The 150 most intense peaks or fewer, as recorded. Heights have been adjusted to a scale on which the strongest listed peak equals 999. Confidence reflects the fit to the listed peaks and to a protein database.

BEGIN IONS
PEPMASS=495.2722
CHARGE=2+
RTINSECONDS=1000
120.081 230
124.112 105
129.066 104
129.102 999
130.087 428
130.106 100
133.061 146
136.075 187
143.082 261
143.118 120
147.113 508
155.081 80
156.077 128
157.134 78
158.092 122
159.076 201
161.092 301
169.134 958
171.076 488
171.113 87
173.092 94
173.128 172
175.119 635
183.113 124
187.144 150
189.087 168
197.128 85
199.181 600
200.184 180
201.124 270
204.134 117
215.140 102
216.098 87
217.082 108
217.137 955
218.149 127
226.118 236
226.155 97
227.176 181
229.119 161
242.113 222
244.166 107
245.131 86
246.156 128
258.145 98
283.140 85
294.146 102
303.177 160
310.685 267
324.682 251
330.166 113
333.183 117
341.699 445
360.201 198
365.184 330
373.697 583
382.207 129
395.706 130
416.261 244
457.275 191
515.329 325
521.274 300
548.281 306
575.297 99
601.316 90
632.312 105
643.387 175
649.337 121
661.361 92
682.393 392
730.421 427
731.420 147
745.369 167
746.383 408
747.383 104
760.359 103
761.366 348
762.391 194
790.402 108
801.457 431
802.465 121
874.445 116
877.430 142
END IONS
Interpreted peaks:
175.12 → y1
303.18 → y2
416.26 → y3
515.33 → y4
643.39 → y5
730.42 → y6
801.46 → y7
189.09 → b2
158.09 → y1-NH3
171.08 → b2-H2O
242.11 → b3-H2O
161.09 → a2
731.42 → y6 isotope
802.47 → y7 isotope
Proposed sequence: STASQVLQR (prob. 0.99)
Modifications: none | Chemical formula: C40H72N14O15 | Theoretical neutral mass: 988.5302 Da | Precursor error: -0.3 ppm | Intensity explained: 21% | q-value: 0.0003 | Organism: Mus musculus | Observed mass: 988.530 Da | Order taken from the database: S1-T2

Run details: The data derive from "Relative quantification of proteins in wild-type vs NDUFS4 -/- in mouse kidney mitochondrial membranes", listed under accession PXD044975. Derived from Mus musculus. Kidney mitochondrial membranes (20 µg) digested with trypsin in 0.5% deoxycholate for 48 h; deoxycholate removed by ethyl acetate extraction; nano C18 reverse-phase LC, 84 min gradient; Q Exactive Plus, HCD top-10 DDA, label-free. Sample details: material: kidney mitochondrial membranes; genotype: wild type; health: healthy; time: age 4-5 weeks. Digestion was done with trypsin. Which fragmentation method? HCD.